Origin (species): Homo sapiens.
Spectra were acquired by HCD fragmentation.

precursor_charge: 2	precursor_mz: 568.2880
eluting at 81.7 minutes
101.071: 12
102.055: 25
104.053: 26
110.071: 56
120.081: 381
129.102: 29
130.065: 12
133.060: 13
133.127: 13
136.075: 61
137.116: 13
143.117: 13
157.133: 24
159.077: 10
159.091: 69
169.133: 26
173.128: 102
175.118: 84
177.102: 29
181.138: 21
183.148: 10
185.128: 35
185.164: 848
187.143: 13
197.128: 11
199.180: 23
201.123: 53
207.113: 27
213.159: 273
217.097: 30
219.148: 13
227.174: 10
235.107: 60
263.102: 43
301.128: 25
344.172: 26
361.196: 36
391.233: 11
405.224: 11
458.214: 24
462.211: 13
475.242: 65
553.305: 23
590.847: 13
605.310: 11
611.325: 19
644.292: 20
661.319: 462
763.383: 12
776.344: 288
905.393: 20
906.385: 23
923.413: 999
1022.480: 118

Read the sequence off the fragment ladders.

The precursor ion at m/z 568.2880 carries charge 2+, so its neutral mass is 1134.561 Da.

Series: y; read from: C-terminus; start: water plus a proton (19.018):
y1 175.118: +156.100 = R
y2 361.196: +186.078 = W
y3 475.242: +114.046 = N
y4 661.319: +186.077 = W
y5 776.344: +115.025 = D
y6 923.413: +147.069 = F
y7 1022.480: +99.067 = V
MH+ minus the last y ion: 113.09 = L/I

Assigned peptide LVFDWNWR, theoretical mass 1134.561 Da. The ladders do not distinguish L from I.

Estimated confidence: 0.99
Labelled peaks: {"F immonium": 120.081, "W immonium": 159.091, "y(1)": 175.118, "a(2)": 185.164, "b(2)": 213.159, "internal-FD-28": 235.107, "internal-FD": 263.102, "internal-WN": 301.128, "y(2)-17": 344.172, "y(2)": 361.196, "y(3)-17": 458.214, "y(6)^2": 462.211, "y(3)": 475.242, "y(4)-17": 644.292, "y(4)": 661.319, "y(5)": 776.344, "y(6)-17": 906.385, "y(6)": 923.413, "y(7)": 1022.480}